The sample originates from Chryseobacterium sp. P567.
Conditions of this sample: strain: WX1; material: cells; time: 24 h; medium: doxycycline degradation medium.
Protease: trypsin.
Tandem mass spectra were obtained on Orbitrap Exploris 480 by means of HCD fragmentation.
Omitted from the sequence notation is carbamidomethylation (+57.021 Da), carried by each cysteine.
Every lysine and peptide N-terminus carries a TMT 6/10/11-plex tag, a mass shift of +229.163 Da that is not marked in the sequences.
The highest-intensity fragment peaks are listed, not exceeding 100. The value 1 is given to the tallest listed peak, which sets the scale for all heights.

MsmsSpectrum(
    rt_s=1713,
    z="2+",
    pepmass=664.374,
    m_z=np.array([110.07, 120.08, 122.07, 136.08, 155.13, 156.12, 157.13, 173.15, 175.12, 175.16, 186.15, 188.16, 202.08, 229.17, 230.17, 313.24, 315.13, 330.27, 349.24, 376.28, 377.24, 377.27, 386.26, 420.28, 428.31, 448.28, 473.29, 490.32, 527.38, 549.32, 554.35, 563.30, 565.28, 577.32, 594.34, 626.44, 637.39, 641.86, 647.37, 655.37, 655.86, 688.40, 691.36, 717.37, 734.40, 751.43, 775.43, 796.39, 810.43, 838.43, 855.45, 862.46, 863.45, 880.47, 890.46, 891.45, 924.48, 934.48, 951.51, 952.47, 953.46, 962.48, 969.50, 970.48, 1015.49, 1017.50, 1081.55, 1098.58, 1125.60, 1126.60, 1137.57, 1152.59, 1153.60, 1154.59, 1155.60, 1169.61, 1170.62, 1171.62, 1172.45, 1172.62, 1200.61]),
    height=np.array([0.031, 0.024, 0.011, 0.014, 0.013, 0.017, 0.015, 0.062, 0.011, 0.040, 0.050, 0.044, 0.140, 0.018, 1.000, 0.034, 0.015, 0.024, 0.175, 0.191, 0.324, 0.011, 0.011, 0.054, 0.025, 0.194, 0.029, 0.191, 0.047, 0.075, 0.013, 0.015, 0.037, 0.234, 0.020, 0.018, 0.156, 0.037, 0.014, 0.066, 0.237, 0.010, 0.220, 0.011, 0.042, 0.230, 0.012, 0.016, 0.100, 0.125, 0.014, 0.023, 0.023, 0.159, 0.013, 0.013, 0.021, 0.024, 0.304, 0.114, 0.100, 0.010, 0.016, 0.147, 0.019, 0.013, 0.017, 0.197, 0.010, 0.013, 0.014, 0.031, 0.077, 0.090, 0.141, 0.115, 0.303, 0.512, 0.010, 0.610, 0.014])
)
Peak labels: 376.28 y1, 490.32 y2, 637.39 y3, 751.43 y4, 880.47 y5, 951.51 y6, 377.24 b1, 448.28 b2, 577.32 b3, 691.36 b4, 838.43 b5, 952.47 b6, 473.29 y2-17, 734.40 y4-17, 862.46 y5-18, 863.45 y5-17, 934.48 y6-17, 349.24 a1, 420.28 a2, 549.32 a3, 810.43 a5, 924.48 a6, 655.37 p-18^2+, 655.86 p-17^2+, 315.13 internal AEN, 120.08 immonium F, 230.17 intact tag
Best match: FAENFNK (prob. 99%)
PTMs: only the fixed ones | Matched intensity: 57% | Order not fixed by the main ion series: none